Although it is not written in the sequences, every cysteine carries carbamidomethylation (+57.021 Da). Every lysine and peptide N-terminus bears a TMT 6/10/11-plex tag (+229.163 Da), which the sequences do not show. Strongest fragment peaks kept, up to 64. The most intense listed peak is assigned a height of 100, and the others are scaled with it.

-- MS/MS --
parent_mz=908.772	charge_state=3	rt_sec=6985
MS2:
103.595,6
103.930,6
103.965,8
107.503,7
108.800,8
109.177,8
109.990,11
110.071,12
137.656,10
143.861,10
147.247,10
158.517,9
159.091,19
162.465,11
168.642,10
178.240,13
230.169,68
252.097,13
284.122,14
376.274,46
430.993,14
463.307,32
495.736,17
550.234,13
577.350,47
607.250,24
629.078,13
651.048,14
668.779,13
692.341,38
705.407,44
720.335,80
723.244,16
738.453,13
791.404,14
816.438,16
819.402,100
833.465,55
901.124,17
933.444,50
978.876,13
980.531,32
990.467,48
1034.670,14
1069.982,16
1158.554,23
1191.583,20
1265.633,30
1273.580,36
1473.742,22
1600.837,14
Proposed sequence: CCGLVNGPADWGNNFQQNSK, firm, 99%
Formula: C110[13C]8H180N32[15N]2O36S2
Calculated monoisotopic mass: 2723.2950 Da
Explained intensity: 71%
Bond coverage: 15 of 19
Protein match: Tetraspanin (TSPAN8, A0ABI7WRJ1)
Residues: 151-170
Order not fixed by the main ion series: C1-C2, P8-A9, G12-N14
Ion assignments: 819.402: b5, 720.335: b4, 230.169: tag ion, 833.465: y5, 933.444: b6, 990.467: b7, 577.350: y3, 376.274: y1, 705.407: y4, 692.341: a4, 1273.580: b10, 463.307: y2, 980.531: y6, 1265.633: y9, 607.250: b3, 1158.554: b9, 1191.583: y8-NH3, 159.091: Imm-W, 816.438: y5-NH3, 791.404: a5, 284.122: PAD internal, 550.234: b2

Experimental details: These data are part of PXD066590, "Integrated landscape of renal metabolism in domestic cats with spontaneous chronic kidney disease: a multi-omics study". The sample material stems from Felis catus. Experimental condition: material: kidney cortex. Enzymatic digestion was performed using trypsin. The instrument in this experiment was Orbitrap Fusion Lumos.